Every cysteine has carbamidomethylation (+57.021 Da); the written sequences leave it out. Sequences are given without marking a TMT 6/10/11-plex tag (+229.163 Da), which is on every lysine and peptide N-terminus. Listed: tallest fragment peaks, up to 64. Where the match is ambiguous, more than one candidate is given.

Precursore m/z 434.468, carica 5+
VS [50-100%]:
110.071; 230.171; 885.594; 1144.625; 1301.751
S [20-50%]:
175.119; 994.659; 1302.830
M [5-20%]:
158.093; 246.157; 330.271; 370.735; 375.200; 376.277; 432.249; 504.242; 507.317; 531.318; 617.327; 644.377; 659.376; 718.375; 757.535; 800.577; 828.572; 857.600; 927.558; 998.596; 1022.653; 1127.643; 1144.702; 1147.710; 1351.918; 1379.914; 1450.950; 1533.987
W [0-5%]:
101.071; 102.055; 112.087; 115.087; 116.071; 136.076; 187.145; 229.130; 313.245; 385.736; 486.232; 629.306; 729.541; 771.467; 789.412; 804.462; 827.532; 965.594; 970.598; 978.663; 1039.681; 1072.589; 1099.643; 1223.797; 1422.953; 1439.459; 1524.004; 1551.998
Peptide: LGKAGHKATLEEAR (high)
Modified residues: only the fixed ones
Molecular formula: C87[13C]12H169N24[15N]3O26
Monoisotopic mass: 2167.3046 Da
Matched intensity: 58%
Protein match: Puromycin-sensitive aminopeptidase (NPEPPS, P55786)
Position in protein: 713-726
Taxon: Homo sapiens
Neutral mass: 2167.304 Da
Peak labels:
mz,ion
175.119,y1
246.157,y2
375.200,y3
504.242,y4
617.327,y5
718.375,y6
789.412,y7
757.535,b3
828.572,b4
885.594,b5
1022.653,b6
1379.914,b7
1450.950,b8
1551.998,b9
158.093,y1-NH3
229.130,y2-NH3
486.232,y4-H2O
1533.987,b9-H2O
729.541,a3
800.577,a4
857.600,a5
994.659,a6
1351.918,a7
1422.953,a8
1524.004,a9
102.055,imm(E)
110.071,imm(H)
112.087,imm(R-NH3)
230.171,intact tag

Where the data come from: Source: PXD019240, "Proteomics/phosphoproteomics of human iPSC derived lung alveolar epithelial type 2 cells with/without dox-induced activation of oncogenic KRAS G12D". Species of origin: Homo sapiens. The sample: strain: iPSC line with NKX2-1 GFP and SFTPC tdTomato reporters; material: iPSC-derived alveolar epithelial type 2 cells; genotype: doxycycline-inducible KRAS G12D in AAVS1; extract: whole proteome; tmt mix: doxycycline vs vehicle. enzyme=trypsin. The instrument used was Q Exactive HF-X. Fragment m/z values are singly charged equivalents where a charge could be assigned, and as recorded otherwise.